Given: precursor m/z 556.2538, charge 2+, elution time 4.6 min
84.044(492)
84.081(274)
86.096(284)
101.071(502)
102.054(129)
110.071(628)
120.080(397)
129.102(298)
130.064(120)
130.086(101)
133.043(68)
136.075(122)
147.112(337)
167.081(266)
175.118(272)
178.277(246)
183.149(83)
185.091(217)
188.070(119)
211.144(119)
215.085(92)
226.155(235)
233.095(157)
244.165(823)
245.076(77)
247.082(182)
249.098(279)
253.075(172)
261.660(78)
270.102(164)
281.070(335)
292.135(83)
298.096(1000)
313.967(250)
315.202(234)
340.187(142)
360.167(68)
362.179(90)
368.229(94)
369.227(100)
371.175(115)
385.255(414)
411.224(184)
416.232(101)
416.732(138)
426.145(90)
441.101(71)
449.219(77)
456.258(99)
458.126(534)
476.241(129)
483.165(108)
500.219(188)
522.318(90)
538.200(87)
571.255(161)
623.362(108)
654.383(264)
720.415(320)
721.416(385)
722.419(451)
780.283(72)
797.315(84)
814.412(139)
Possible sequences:
* C(+57.02)HC(+57.02)PLEAPK (0.99)
Modified residues: carbamidomethylation on C1 and carbamidomethylation on C3 | Precursor error: -1.8 ppm | Intensity explained: 48% | Bond coverage: 6 of 8 | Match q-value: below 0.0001 | Observed mass: 1110.493 Da | Peptide ends: one end was not made by the enzyme | Order not shown by the fragments: P4-E6
Fragment assignments:
84.044(492) <imm(E-H2O)>
84.081(274) <imm(K-NH3)>
86.096(284) <imm(L/I)>
101.071(502) <?>
102.054(129) <imm(E)>
110.071(628) <imm(H)>
120.080(397) <?>
129.102(298) <y1-H2O>
130.064(120) <?>
130.086(101) <y1-NH3>
133.043(68) <a1>
136.075(122) <?>
147.112(337) <y1>
167.081(266) <?>
175.118(272) <?>
178.277(246) <?>
183.149(83) <?>
185.091(217) <?>
188.070(119) <?>
211.144(119) <?>
215.085(92) <?>
226.155(235) <y2-H2O>
233.095(157) <?>
244.165(823) <y2>
245.076(77) <?>
247.082(182) <?>
249.098(279) <?>
253.075(172) <?>
261.660(78) <?>
270.102(164) <a2>
281.070(335) <?>
292.135(83) <?>
298.096(1000) <b2>
313.967(250) <?>
315.202(234) <y3>
340.187(142) <internal-PLE>
360.167(68) <?>
362.179(90) <?>
368.229(94) <?>
369.227(100) <?>
371.175(115) <internal-C(+57.02)PL>
385.255(414) <?>
411.224(184) <internal-PLEA>
416.232(101) <?>
416.732(138) <?>
426.145(90) <?>
441.101(71) <?>
449.219(77) <?>
456.258(99) <?>
458.126(534) <b3>
476.241(129) <y8++>
483.165(108) <?>
500.219(188) <internal-C(+57.02)PLE>
522.318(90) <?>
538.200(87) <?>
571.255(161) <?>
623.362(108) <?>
654.383(264) <y6>
720.415(320) <?>
721.416(385) <?>
722.419(451) <?>
780.283(72) <?>
797.315(84) <?>
814.412(139) <y7>

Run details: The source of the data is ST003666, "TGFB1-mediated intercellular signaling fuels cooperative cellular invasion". Taxonomy: Homo sapiens. Sample details: material: conditioned medium; strain: leader subpopulation. The digest was prepared with trypsin. The measurements used Thermo Orbitrap Fusion Lumos Tribrid as the mass spectrometer and HCD for fragmentation.